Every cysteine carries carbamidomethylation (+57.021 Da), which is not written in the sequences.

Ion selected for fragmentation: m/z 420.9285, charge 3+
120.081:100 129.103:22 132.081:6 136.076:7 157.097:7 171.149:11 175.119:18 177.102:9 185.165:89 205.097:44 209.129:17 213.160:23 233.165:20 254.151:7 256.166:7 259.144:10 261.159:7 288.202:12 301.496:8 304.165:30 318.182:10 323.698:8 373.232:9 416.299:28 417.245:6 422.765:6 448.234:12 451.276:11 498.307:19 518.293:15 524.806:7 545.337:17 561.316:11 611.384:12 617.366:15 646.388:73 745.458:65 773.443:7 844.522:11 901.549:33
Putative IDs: {"VLFGVVTELRK": "99%"}
PTMs: none
Formula: C59H101N15O15
Precursor mass error: +2.8 ppm
Share of listed intensity explained: 80%
From protein: Histidine--tRNA ligase (hisS, A0ABY6I290)
Residues: 341-351
Observed mass: 1259.764 Da
Residues whose order the peaks leave open: V1-L2, L9-K11
Assignments:
120.081 100 immonium F
129.103 22 y1-H2O+
132.081 6 unassigned
136.076 7 unassigned
157.097 7 int GV
171.149 11 unassigned
175.119 18 unassigned
177.102 9 int FG-CO
185.165 89 a2+
205.097 44 int FG
209.129 17 unassigned
213.160 23 b2+
233.165 20 int LF-CO
254.151 7 unassigned
256.166 7 int GVV
259.144 10 unassigned
261.159 7 int LF
288.202 12 unassigned
301.496 8 unassigned
304.165 30 int FGV
318.182 10 int LFG
323.698 8 y5++
373.232 9 y6++
416.299 28 y3+
417.245 6 b4+
422.765 6 y7++
448.234 12 unassigned
451.276 11 y8++
498.307 19 b5-H2O+
518.293 15 unassigned
524.806 7 y9++
545.337 17 y4+
561.316 11 unassigned
611.384 12 unassigned
617.366 15 unassigned
646.388 73 y5+
745.458 65 y6+
773.443 7 unassigned
844.522 11 y7+
901.549 33 y8+

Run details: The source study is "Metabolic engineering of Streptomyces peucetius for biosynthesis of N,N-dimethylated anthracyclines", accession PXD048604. The sample was taken from Streptomyces peucetius subsp. caesius. Cleaved with trypsin. Fragmentation was carried out by HCD, with Q Exactive HF as the instrument.